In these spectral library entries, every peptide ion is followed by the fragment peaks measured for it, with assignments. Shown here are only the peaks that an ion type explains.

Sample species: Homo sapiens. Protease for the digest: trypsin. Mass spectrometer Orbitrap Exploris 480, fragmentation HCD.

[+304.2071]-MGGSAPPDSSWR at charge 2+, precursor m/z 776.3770
112.087 ... 4 <immonium R-NH3>
141.102 ... 2 <int. AP-CO>
157.109 ... 2 <y1-H2O>
158.092 ... 7 <y1-NH3>
159.092 ... 19 <immonium W>
169.097 ... 1 <int. AP>
175.119 ... 35 <y1>
213.087 ... 3 <int. PD>
246.124 ... 2 <int. SW-CO>
274.119 ... 2 <int. SW>
300.119 ... 3 <int. PDS>
305.214 ... 12 <intact tag>
310.140 ... 10 <int. PPD>
344.172 ... 8 <y2-NH3>
361.198 ... 6 <y2>
397.172 ... 7 <int. PPDS>
408.260 ... 7 <a1>
431.203 ... 2 <y3-NH3>
436.255 ... 13 <b1>
448.231 ... 3 <y3>
484.203 ... 4 <int. PPDSS>
493.276 ... 3 <b2>
517.252 ... 5 <y4-H2O>
518.232 ... 2 <y4-NH3>
535.262 ... 100 <y4>
550.297 ... 4 <b3>
609.334 ... 5 <a4>
619.319 ... 3 <b4-H2O>
633.260 ... 3 <y5-NH3>
637.329 ... 16 <b4>
650.290 ... 2 <y5>
670.281 ... 3 <int. PPDSSW>
680.372 ... 8 <a5>
690.355 ... 4 <b5-H2O>
708.367 ... 23 <b5>
730.314 ... 4 <y6-NH3>
747.343 ... 3 <y6>
826.382 ... 2 <y7-H2O>
827.368 ... 22 <y7-NH3>
844.394 ... 21 <y7>
898.402 ... 2 <y8-NH3>
915.432 ... 5 <y8>
1002.460 ... 2 <y9>
1017.495 ... 3 <b8>
1059.481 ... 3 <y10>
1116.506 ... 10 <y11>
Conf.: secure

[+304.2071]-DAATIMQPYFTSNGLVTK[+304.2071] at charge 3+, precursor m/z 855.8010
120.081 ... 51 <immonium F>
136.076 ... 46 <immonium Y>
233.129 ... 39 <int. PY-CO>
249.124 ... 8 <int. FT>
259.104 ... 12 <int. SNG>
260.107 ... 20 <int. MQ>
261.124 ... 37 <int. PY>
305.215 ... 50 <intact tag>
420.242 ... 21 <b1>
451.320 ... 100 <y1>
491.279 ... 11 <b2>
534.358 ... 9 <y2-H2O>
552.368 ... 82 <y2>
562.316 ... 19 <b3>
635.370 ... 7 <a4>
645.354 ... 31 <b4-H2O>
651.436 ... 48 <y3>
663.364 ... 61 <b4>
748.450 ... 9 <a5>
758.438 ... 24 <b5-H2O>
776.446 ... 71 <b5>
821.546 ... 7 <y5>
907.487 ... 36 <b6>
1035.547 ... 53 <b7>
Conf.: secure

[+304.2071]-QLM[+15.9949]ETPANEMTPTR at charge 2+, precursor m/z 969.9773
112.087 ... 6 <immonium R-NH3>
158.093 ... 6 <y1-NH3>
175.119 ... 34 <y1>
259.140 ... 7 <y2-NH3>
283.140 ... 11 <int. PAN>
305.214 ... 31 <intact tag>
356.193 ... 33 <y3-NH3>
373.219 ... 44 <y3>
384.188 ... 4 <int. TPAN>
405.278 ... 27 <a1>
412.182 ... 17 <int. PANE>
433.273 ... 100 <b1>
457.240 ... 16 <y4-NH3>
474.267 ... 16 <y4>
518.362 ... 20 <a2>
543.223 ... 4 <int. PANEM>
546.356 ... 34 <b2>
605.307 ... 23 <y5>
629.395 ... 11 <b3-CH4SO>
644.271 ... 7 <int. PANEMT>
693.394 ... 5 <b3>
758.438 ... 14 <b4-CH4SO>
822.433 ... 4 <b4>
831.368 ... 7 <y7-NH3>
859.484 ... 22 <b5-CH4SO>
923.482 ... 7 <b5>
937.983 ... 36 <prec-CH4SO^2>
1016.483 ... 52 <y9>
1100.508 ... 5 <y10-NH3>
1117.529 ... 24 <y10>
1228.562 ... 7 <y11-H2O>
1246.572 ... 14 <y11>
1270.656 ... 4 <b9-CH4SO>
1329.612 ... 25 <y12-CH4SO>
1442.692 ... 26 <y13-CH4SO>
1645.800 ... 8 <b12-H2O>
Conf.: secure

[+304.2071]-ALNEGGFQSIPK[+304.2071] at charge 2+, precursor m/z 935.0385
120.081 ... 18 <immonium F>
305.214 ... 49 <intact tag>
348.257 ... 15 <a1>
376.251 ... 55 <b1>
451.320 ... 26 <y1>
489.336 ... 16 <b2>
548.373 ... 100 <y2>
603.380 ... 11 <b3>
661.458 ... 9 <y3>
732.422 ... 13 <b4>
748.491 ... 8 <y4>
789.445 ... 8 <b5>
846.465 ... 22 <b6>
965.542 ... 9 <a7>
993.533 ... 14 <b7>
1190.623 ... 7 <b9-H2O>
1208.627 ... 18 <b9>
1321.712 ... 8 <b10>
Conf.: secure